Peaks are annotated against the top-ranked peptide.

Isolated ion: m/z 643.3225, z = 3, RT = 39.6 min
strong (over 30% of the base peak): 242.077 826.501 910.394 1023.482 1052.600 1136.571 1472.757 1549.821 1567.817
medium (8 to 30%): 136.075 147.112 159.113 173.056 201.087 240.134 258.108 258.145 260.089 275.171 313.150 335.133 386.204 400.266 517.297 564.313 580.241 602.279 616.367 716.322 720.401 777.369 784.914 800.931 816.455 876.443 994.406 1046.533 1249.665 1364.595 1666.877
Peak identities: 136.075 (immonium Y); 147.112 (y1+); 335.133 (int(GNY)); 580.241 (b5+); 602.279 (y5+); 716.322 (y6+); 876.443 (y16-H2O++); 910.394 (y8+); 1023.482 (y9+); 1136.571 (y10+); 1249.665 (y11+)
Candidate: (cam)-TSGNYVIIIGHNPDENK, tentative, 60%

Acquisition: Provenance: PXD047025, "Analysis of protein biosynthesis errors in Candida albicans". Sample species: Candida albicans. Glass-bead lysis, then 12% SDS-PAGE with 8 gel fractions per lane and in-gel tryptic digestion. C18 nanoLC with a 92 min gradient on a Q Exactive, DDA top-10 HCD. Reinjections used exclusion lists of the most abundant peptides. Recorded for this sample: strain: T0; genotype: wild type; material: cells; medium: YPD; time: exponential phase (OD 1.0-1.5). The digesting enzyme was trypsin. Instrument used: Q Exactive.